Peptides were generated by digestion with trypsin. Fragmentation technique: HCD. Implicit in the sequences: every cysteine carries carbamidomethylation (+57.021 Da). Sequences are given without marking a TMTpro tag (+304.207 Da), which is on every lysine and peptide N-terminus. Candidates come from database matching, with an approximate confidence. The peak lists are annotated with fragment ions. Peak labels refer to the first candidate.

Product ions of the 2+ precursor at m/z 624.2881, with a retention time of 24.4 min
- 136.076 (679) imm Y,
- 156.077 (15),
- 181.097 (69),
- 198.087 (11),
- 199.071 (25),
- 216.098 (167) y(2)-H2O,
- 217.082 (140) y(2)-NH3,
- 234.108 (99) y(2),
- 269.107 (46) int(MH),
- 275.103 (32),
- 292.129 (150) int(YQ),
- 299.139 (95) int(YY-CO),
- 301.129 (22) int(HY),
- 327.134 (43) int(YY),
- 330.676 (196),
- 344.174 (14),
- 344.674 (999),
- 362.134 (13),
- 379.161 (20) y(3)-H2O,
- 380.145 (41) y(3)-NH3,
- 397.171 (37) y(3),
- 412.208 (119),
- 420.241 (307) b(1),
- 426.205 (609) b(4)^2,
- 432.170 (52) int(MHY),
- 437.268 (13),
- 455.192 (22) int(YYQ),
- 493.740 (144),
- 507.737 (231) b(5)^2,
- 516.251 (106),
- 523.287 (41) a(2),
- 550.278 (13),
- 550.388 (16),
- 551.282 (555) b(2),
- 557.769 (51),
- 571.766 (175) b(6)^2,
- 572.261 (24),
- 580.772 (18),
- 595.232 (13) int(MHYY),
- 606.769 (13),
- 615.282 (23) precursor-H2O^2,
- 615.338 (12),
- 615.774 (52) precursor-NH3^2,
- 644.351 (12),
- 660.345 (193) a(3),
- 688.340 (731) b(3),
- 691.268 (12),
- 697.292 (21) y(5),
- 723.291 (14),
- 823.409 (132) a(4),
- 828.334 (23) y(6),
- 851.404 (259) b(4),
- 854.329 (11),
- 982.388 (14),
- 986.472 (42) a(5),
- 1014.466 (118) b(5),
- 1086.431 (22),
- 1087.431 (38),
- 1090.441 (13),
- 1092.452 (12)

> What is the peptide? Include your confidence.
1. DMHYYQS (prob. 98%)